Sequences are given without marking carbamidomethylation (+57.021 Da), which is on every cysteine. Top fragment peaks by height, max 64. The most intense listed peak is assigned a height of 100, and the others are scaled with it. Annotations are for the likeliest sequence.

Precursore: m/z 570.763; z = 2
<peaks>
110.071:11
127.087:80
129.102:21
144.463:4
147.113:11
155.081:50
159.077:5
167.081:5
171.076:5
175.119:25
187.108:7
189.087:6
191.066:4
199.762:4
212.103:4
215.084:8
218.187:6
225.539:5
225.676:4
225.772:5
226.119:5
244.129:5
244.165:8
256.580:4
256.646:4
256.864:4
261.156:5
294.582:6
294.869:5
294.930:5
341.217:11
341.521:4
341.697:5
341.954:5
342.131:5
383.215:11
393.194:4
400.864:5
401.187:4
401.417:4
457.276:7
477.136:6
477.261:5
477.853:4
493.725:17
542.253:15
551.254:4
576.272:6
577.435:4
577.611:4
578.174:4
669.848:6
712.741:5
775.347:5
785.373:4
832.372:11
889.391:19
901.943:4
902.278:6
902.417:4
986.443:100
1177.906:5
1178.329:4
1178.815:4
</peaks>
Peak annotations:
ion	m/z
H immonium	110.07
a(2)	127.09
b(2)	155.08
y(1)	175.12
internal PGG	212.10
y(3)	383.22
y(10)(2+)	493.73
y(11)(2+)	542.25
y(7)	775.35
y(8)	832.37
y(9)	889.39
y(10)	986.44
Proposed sequence: GPPGGGGYDAHR
Assignment confidence: firm, 99%
Other candidates: -
Modifications: none
Monoisotopic mass: 1139.5108 Da
Share of listed intensity explained: 55%
Cleavages seen: 7 of 11
Organism: Phaffia rhodozyma
Stretches of unproven order: G6-D9, A10-H11

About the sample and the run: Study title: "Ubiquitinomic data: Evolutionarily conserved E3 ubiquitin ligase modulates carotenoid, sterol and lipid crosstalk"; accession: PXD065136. The sample under study is from Phaffia rhodozyma. Sample details: strain: CBS 6938; material: cells; time: 12 h culture; extract: K-ε-GG ubiquitin remnant peptide enrichment. The digest was prepared with trypsin. The mass spectrometer used was Q Exactive HF-X, with HCD as the fragmentation method.